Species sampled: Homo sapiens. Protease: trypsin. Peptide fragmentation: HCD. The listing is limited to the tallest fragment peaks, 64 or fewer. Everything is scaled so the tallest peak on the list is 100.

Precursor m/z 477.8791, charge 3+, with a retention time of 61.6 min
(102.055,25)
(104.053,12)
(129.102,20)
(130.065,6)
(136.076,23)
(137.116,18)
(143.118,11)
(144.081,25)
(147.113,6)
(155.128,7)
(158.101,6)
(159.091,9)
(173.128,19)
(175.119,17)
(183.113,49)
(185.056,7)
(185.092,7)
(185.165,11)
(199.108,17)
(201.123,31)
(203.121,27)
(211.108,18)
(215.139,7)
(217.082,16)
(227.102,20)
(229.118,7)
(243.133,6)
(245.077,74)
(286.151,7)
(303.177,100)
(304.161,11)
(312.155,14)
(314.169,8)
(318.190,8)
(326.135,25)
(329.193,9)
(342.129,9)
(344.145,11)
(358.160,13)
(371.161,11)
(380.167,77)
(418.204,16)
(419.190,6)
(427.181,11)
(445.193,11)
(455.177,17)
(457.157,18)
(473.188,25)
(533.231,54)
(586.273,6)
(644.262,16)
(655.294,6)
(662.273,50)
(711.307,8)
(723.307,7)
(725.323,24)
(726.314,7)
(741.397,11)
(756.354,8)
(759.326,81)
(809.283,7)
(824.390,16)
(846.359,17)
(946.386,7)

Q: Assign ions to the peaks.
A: y1 = 175.119 | y2 = 303.177 | y3 = 418.204 | y4 = 533.231 | y5 = 662.273 | y6 = 759.326 | y6++ = 380.167 | y7 = 846.359 | b2 = 229.118 | b3 = 344.145 | b4 = 473.188 | b5 = 586.273 | y2-NH3 = 286.151 | y5-H2O = 644.262 | y6-H2O++ = 371.161 | b2-H2O = 211.108 | b3-H2O = 326.135 | b4-H2O = 455.177 | b6-H2O = 655.294 | a1 = 102.055 | a2 = 201.123 | a4 = 445.193 | int SP = 185.092 | int PE-CO = 199.108 | int EI-CO = 215.139 | int DE-CO = 217.082 | int PE = 227.102 | int EI = 243.133 | int DE = 245.077 | int PED = 342.129 | int DEI = 358.160 | int PEDD = 457.157

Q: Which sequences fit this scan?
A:
- EVDEISPEDDQR - 99%

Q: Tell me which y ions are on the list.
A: y1, y2, y3, y4, y5, y6 and y7.

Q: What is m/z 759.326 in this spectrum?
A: m/z 759.326 is labelled y6, which refers to the last 6 residues (PEDDQR), charge 1+.

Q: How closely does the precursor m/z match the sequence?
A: The calculated m/z comes out at 477.8793, for an error of -0.5 ppm.

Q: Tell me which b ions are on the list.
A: b2, b3, b4 and b5.